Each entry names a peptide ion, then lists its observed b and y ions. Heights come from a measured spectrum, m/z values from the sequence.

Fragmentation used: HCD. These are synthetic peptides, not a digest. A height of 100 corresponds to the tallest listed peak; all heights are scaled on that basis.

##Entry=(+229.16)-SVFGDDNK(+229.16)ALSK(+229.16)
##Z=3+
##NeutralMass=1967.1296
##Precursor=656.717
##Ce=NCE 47
850.414; 20 "b6",
776.940; 2 "y10(2+)",
735.387; 21 "b5",
703.406; 2 "y9(2+)",
696.880; 3 "b9(2+)",
674.895; 2 "y8(2+)",
661.361; 8 "b8(2+)",
647.429; 24 "y4",
620.361; 7 "b4",
617.382; 3 "y7(2+)",
576.392; 23 "y3",
563.339; 16 "b3",
559.869; 10 "y6(2+)",
502.847; 4 "y5(2+)",
463.308; 44 "y2",
416.271; 45 "b2",
376.276; 30 "y1",
317.202; 100 "b1"

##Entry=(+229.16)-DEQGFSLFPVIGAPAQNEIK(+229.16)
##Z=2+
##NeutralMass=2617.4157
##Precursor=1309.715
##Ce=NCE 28
1726.010; 2 "y14",
1612.926; 14 "y13",
1590.837; 19 "b13",
1519.799; 6 "b12",
1465.858; 71 "y12",
1462.778; 26 "b11",
1368.805; 3 "y11",
1349.694; 23 "b10",
1269.736; 19 "y10",
1250.625; 2 "b9",
1156.652; 50 "y9",
1153.573; 100 "b8",
1099.631; 10 "y8",
1028.594; 57 "y7",
1006.504; 38 "b7",
893.420; 15 "b6",
860.504; 5 "y5",
806.388; 19 "b5",
732.445; 8 "y4",
659.320; 4 "b4",
618.402; 5 "y3",
602.298; 8 "b3",
489.360; 9 "y2",
474.240; 6 "b2",
376.276; 22 "y1",
345.197; 10 "b1"

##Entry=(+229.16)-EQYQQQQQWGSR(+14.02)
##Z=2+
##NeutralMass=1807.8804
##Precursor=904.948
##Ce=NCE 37
1620.760; 7 "b11",
1533.728; 4 "b10",
1450.682; 34 "y11",
1322.624; 33 "y10",
1290.628; 22 "b8",
1162.569; 29 "b7",
1159.560; 29 "y9",
1034.510; 37 "b6",
1031.502; 25 "y8",
906.452; 50 "b5",
903.443; 21 "y7",
778.393; 69 "b4",
775.385; 17 "y6",
650.335; 57 "b3",
647.326; 17 "y5",
519.267; 25 "y4",
487.271; 96 "b2",
359.213; 100 "b1",
333.188; 22 "y3",
276.167; 6 "y2",
189.135; 52 "y1"

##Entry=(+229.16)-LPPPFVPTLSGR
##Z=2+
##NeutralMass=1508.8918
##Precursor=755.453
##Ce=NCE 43
1167.652; 75 "y11",
1070.599; 31 "y10",
973.547; 59 "y9",
880.549; 2 "b6",
876.494; 17 "y8",
781.481; 5 "b5",
729.425; 20 "y7",
630.357; 100 "y6",
584.330; 3 "y11(2+)",
535.803; 27 "y10(2+)",
533.304; 5 "y5",
487.277; 5 "y9(2+)",
440.307; 13 "b2",
432.257; 9 "y4",
343.254; 93 "b1",
319.172; 8 "y3",
315.682; 4 "y6(2+)",
232.140; 5 "y2",
175.119; 28 "y1"

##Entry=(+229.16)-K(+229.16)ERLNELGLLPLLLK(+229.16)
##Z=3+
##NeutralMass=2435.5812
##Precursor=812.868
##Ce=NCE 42
1398.847; 8 "b8",
1228.741; 4 "b6",
925.665; 4 "y6",
918.080; 10 "b12(2+)",
861.538; 7 "b11(2+)",
813.011; 26 "b10(2+)",
812.581; 57 "y5",
756.469; 49 "b9(2+)",
716.471; 4 "b2",
715.528; 11 "y4",
699.927; 100 "b8(2+)",
671.416; 16 "b7(2+)",
614.874; 37 "b6(2+)",
602.444; 35 "y3",
587.428; 7 "b1",
550.353; 7 "b5(2+)",
489.360; 45 "y2",
436.790; 7 "b3(2+)",
376.276; 76 "y1",
358.739; 3 "b2(2+)"

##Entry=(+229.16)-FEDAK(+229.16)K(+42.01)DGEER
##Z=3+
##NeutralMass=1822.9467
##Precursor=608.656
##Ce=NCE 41
825.425; 10 "b10(2+)",
775.358; 6 "y6",
760.904; 13 "b9(2+)",
724.365; 4 "y10(2+)",
696.382; 10 "b8(2+)",
692.345; 7 "b4",
667.871; 30 "b7(2+)",
659.844; 4 "y9(2+)",
621.308; 53 "b3",
610.358; 7 "b6(2+)",
605.253; 9 "y5",
602.330; 33 "y8(2+)",
566.812; 3 "y7(2+)",
525.305; 17 "b5(2+)",
506.281; 16 "b2",
490.226; 100 "y4",
433.204; 2 "y3",
377.239; 17 "b1",
304.162; 74 "y2",
175.119; 73 "y1"

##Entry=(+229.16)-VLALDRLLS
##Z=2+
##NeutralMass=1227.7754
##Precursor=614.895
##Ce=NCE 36
900.551; 73 "y8",
787.467; 25 "y7",
741.471; 63 "b5",
626.444; 35 "b4",
562.374; 66 "b8(2+)",
513.360; 46 "b3",
505.832; 39 "b7(2+)",
488.319; 77 "y4",
449.290; 67 "b6(2+)",
442.323; 31 "b2",
329.239; 100 "b1",
219.134; 15 "y2"

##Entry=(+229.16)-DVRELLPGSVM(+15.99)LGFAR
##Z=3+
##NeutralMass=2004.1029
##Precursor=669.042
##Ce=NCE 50
1196.684; 4 "b9",
1109.652; 2 "b8",
955.577; 7 "b6",
842.493; 8 "b5",
729.409; 8 "b4",
648.380; 15 "b10(2+)",
600.367; 8 "b3",
598.845; 41 "b9(2+)",
563.330; 23 "y5",
555.329; 31 "b8(2+)",
526.819; 9 "b7(2+)",
478.292; 26 "b6(2+)",
450.246; 26 "y4",
444.266; 34 "b2",
421.750; 31 "b5(2+)",
393.224; 9 "y3",
365.208; 55 "b4(2+)",
345.197; 100 "b1",
300.687; 57 "b3(2+)",
246.156; 11 "y2",
175.119; 81 "y1"

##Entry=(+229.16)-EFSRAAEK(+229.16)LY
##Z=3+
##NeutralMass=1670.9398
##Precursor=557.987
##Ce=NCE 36
1020.531; 27 "b7",
923.540; 85 "y6",
852.503; 65 "y5",
781.466; 67 "y4",
749.414; 100 "b4",
657.374; 69 "y9(2+)",
652.423; 86 "y3",
593.313; 48 "b3",
510.769; 75 "b7(2+)",
506.281; 81 "b2",
446.248; 22 "b6(2+)",
410.729; 22 "b5(2+)",
375.211; 59 "b4(2+)",
359.213; 61 "b1",
295.165; 20 "y2",
182.081; 59 "y1"

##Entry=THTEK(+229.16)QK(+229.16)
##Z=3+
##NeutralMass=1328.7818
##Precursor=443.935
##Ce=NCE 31
614.874; 1 "y6(2+)",
546.345; 100 "y5(2+)",
504.334; 4 "y2",
495.821; 22 "y4(2+)",
431.300; 12 "y3(2+)",
413.735; 1 "b5(2+)",
376.276; 3 "y1",
340.162; 3 "b3",
239.114; 36 "b2"